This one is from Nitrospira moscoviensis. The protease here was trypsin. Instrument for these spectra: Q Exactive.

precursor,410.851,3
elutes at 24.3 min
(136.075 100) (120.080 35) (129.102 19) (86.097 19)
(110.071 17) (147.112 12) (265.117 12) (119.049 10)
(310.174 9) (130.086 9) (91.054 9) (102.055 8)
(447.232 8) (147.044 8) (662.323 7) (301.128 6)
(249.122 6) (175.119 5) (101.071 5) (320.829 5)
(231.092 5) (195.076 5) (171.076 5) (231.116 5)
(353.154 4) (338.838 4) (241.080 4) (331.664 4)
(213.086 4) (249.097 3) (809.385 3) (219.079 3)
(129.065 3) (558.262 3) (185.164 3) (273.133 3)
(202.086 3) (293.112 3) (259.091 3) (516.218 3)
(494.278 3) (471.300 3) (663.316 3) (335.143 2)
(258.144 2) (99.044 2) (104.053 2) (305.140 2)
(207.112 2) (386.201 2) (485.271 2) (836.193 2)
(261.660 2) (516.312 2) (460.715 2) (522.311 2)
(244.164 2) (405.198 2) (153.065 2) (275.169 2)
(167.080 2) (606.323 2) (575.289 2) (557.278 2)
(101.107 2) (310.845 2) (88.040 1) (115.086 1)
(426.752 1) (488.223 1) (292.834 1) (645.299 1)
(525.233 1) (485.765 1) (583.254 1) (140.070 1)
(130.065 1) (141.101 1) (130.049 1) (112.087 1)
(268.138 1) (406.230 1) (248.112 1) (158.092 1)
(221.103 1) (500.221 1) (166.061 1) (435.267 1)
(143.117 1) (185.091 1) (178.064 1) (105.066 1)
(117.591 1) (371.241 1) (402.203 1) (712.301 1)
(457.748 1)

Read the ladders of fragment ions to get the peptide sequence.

The precursor has m/z 410.851 and charge 3+, which gives a neutral mass of 1229.531 Da.

Reading the y ions from the C-terminus, with water plus a proton (19.018) as the start:
y1 147.112: +128.094 = K
y2 310.174: +163.062 = Y
y3 447.232: +137.058 = H
y4 575.289: +128.057 = Q
y5 662.323: +87.034 = S
y6 809.385: +147.062 = F
Intact peptide (MH+) less the final y ion: 421.15 = a stretch of undetermined residues

Combined: [421.15]FSQHYK. These steps give only the mass of each gap.

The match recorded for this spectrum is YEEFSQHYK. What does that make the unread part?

YEE accounts for the 421.15 gap (calc. 421.149).
The peptide's calculated mass is 1229.535 Da.

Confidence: firm
Annotation:
ion	m/z
y1	147.112
y2	310.174
y3	447.232
y4	575.289
y5	662.323
y5(2+)	331.664
y6	809.385
y6(2+)	405.198
b2	293.112
y1-18	129.102
y1-17	130.086
y4-18	557.278
y4-17	558.262
y5-17	645.299
y7-18(2+)	460.715
y8-18(2+)	525.233
a2	265.117
EE-18 internal	241.080
EE internal	259.091
HY-28 internal	273.133
HY internal	301.128
SQH-18 internal	335.143
SQH internal	353.154
FSQH internal	500.221
SQHY internal	516.218
imm(Q)	101.071
imm(K)	101.107
imm(E)	102.055
imm(H)	110.071
imm(F)	120.080
imm(Y)	136.075